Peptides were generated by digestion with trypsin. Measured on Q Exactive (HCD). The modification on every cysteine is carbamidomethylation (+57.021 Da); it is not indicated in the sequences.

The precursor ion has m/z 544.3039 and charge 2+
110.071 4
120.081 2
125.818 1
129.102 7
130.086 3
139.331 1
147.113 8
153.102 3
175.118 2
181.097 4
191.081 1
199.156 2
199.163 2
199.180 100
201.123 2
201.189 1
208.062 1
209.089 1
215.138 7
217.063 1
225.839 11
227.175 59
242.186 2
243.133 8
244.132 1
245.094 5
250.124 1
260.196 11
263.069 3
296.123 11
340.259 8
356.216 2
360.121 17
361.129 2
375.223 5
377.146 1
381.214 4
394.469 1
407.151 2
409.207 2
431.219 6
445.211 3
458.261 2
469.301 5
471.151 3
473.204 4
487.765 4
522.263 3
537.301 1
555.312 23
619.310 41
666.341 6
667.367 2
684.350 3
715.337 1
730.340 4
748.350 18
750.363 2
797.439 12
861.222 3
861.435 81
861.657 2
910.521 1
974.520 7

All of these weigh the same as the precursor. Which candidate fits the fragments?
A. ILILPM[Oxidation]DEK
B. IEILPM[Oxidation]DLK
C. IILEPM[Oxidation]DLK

C, IILEPM[Oxidation]DLK.

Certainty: very high, 99%
What each peak is:
147.113 y1
260.196 y2
375.223 y3
522.263 y4
619.310 y5
748.350 y6
861.435 y7
431.219 y7++
974.520 y8
487.765 y8++
227.175 b2
340.259 b3
469.301 b4
129.102 y1-H2O
130.086 y1-NH3
242.186 y2-H2O
458.261 y4-CH4SO
555.312 y5-CH4SO
684.350 y6-CH4SO
730.340 y6-H2O
797.439 y7-CH4SO
910.521 y8-CH4SO
199.180 a2
215.138 internal LE-CO
243.133 internal LE
245.094 internal PM[Oxidation]
263.069 internal M[Oxidation]D
356.216 internal ILE
360.121 internal PM[Oxidation]D
473.204 internal PM[Oxidation]DL